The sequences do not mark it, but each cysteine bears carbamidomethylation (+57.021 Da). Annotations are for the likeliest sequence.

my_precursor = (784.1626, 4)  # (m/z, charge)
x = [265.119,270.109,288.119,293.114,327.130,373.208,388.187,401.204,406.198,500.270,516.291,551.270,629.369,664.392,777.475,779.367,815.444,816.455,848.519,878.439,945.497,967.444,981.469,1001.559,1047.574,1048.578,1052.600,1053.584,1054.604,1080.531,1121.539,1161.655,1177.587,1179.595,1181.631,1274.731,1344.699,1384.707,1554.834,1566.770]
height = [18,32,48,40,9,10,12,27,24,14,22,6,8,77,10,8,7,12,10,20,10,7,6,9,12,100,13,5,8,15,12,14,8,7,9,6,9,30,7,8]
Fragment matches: y6 664.392; y7 +L 777.475; y8 +A 848.519; y10 +GF 1052.600; y11 +E 1181.631; y12 +Y 1344.699; y14 +PI 1554.834; b3 +(fo)-TTG 288.119; b4 +I 401.204; b5 +V 500.270; b3-H2O 270.109; a4 373.208; int(IYE-H2O) 388.187; int(IYE) 406.198
Top hit: (fo)-TTGIVLDSGDGVTHVVPIYEGFALPHAIAR (0.35)
Observed mass: 3132.621 Da

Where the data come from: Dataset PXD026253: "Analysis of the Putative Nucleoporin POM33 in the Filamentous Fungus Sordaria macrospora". The sample was prepared from Sordaria macrospora. The sample: material: mycelium; medium: biomalt maize medium (BMM), liquid; time: 3 days growth; extract: anti-TagRFP-T pulldown, in-gel tryptic digest. Proteins were digested with trypsin. MS instrument: Q Exactive HF. The software merged each recognised isotope cluster into one peak at charge 1.